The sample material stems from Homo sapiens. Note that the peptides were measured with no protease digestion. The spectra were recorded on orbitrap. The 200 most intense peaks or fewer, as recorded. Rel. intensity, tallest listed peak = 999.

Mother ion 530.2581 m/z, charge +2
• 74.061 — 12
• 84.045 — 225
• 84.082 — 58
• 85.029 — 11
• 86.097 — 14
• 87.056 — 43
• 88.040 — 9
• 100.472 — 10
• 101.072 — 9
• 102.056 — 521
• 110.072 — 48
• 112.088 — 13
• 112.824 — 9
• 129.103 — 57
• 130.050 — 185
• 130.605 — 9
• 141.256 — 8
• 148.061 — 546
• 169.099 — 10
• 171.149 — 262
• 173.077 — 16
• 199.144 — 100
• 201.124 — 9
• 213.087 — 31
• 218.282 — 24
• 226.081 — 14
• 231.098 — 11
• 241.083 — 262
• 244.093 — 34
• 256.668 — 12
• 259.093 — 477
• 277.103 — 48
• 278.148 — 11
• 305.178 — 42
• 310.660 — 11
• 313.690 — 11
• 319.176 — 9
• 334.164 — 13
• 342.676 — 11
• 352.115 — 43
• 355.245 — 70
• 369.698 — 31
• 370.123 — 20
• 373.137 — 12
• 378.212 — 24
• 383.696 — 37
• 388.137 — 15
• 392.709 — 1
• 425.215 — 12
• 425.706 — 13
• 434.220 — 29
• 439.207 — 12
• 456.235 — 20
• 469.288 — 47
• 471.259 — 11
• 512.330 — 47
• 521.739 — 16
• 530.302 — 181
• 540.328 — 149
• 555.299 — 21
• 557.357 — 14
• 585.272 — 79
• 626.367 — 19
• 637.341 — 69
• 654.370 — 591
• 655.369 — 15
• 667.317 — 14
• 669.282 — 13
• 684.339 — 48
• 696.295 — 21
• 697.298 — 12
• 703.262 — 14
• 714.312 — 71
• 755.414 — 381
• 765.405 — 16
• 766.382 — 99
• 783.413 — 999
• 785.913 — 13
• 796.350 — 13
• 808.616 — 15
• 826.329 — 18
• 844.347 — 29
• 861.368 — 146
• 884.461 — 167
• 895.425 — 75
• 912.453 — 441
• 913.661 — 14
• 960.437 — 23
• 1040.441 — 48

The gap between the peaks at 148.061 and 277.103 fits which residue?
The separation is 129.042, consistent with glutamate (E) at residue mass 129.043.

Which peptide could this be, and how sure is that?
VVRNANEEE - 0.99

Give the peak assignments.
84.045: imm. E-H2O, 87.056: imm. N, 102.056: imm. E, 112.088: imm. R-NH3, 130.050: y1-H2O, 148.061: y1, 171.149: a2, 199.144: b2, 226.081: int(NE-H2O), 244.093: int(NE), 259.093: y2-H2O, 277.103: y2, 319.176: b6-NH3²⁺, 355.245: b3, 373.137: int(NEE), 383.696: b7-NH3²⁺, 388.137: y3-H2O, 456.235: int(RNAN), 469.288: b4, 512.330: a5, 521.739: precursor-NH3²⁺, 540.328: b5, 637.341: b6-NH3, 654.370: b6, 655.369: b6 M+1, 755.414: a7, 765.405: b7-H2O, 766.382: b7-NH3, 783.413: b7, 844.347: y7-NH3, 861.368: y7, 884.461: a8, 895.425: b8-NH3, 912.453: b8, 960.437: y8

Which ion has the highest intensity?
That peak, m/z 783.413, is b7: the first 7 residues (VVRNANE), charge 1+.

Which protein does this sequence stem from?
Alpha-S2-casein (CSN1S2, P02663, Bos taurus), residues 58 to 66.

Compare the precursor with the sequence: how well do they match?
We calculate m/z 530.2569, so the error is +2.3 ppm.